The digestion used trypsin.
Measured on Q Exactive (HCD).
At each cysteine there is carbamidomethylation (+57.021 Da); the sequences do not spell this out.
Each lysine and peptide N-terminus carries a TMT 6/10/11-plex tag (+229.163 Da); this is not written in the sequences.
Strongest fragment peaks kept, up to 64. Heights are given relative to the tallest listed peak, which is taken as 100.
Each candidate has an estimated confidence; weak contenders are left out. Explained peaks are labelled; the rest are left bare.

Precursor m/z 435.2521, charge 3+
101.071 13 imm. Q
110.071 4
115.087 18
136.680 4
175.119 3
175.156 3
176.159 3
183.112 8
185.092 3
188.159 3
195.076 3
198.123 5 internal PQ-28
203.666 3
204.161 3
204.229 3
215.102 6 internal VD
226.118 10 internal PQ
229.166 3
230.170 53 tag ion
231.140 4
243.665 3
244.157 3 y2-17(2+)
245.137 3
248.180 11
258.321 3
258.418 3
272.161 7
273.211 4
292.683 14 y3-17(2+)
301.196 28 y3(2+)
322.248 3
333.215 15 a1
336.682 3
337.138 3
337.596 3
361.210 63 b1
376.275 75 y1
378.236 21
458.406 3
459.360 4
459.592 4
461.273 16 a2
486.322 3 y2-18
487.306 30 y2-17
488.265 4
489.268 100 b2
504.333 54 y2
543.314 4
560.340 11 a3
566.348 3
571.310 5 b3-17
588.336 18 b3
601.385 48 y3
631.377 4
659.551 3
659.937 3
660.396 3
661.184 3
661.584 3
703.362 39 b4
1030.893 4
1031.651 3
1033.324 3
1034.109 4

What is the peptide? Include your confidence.
MQVDPQK
Match probability: 99%

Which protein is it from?
Solute carrier family 25 member 3 (Slc25a3, Q8VEM8), residues 88 to 94.

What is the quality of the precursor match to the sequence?
-2.1 ppm, based on a calculated m/z of 435.2530.

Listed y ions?
y1, y2 and y3.

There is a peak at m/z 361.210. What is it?
The peak at m/z 361.210 comes from b1, that is, the first residue (M), charge 1+.